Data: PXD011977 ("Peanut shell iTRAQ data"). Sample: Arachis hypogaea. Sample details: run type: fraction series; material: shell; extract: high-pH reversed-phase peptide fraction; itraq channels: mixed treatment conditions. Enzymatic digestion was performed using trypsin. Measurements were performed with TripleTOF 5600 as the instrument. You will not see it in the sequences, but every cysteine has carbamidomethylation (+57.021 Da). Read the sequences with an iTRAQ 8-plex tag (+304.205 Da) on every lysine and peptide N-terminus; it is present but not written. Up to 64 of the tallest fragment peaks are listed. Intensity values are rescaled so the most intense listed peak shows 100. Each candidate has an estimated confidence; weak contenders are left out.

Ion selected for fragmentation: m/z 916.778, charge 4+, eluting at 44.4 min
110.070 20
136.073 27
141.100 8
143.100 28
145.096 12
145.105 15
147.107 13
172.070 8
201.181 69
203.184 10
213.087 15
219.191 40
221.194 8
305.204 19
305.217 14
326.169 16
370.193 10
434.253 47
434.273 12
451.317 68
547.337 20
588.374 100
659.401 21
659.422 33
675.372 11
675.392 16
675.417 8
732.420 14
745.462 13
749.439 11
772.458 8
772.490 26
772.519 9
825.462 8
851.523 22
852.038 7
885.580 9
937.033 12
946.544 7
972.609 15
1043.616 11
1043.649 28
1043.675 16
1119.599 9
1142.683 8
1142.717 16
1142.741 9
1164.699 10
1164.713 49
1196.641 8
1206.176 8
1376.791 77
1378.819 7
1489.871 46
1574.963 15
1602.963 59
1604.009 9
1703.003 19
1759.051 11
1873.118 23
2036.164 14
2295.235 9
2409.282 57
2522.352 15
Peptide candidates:
- ELQGKPDLIVGNYSDGNIVASLLAHK, 0.99
Formula: C143[13C]21H271N42[15N]3O48
Explained intensity: 63%
Backbone bonds with an ion: 22 of 25
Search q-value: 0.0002
Measured neutral mass: 3663.083 Da
Stretches of unproven order: P6-D7, S14-D15, L23-A24
Assigned peaks: 110.07 immonium H | 136.07 immonium Y | 172.07 internal GN | 213.09 internal PD | 326.17 internal PDL | 434.25 b1 | 451.32 y1 | 547.34 b2 | 588.37 y2 | 675.39 b3 | 732.42 b4 | 772.49 y4 | 851.52 b10^2 | 885.58 y5 | 972.61 y6 | 1043.65 y7 | 1119.60 b15^2 | 1142.72 y8 | 1164.71 b5 | 1196.64 b17-17^2 | 1376.79 b7 | 1489.87 b8 | 1574.96 a9 | 1602.96 b9 | 1759.05 b11 | 1873.12 b12 | 2036.16 b13 | 2295.24 b16 | 2409.28 b17 | 2522.35 b18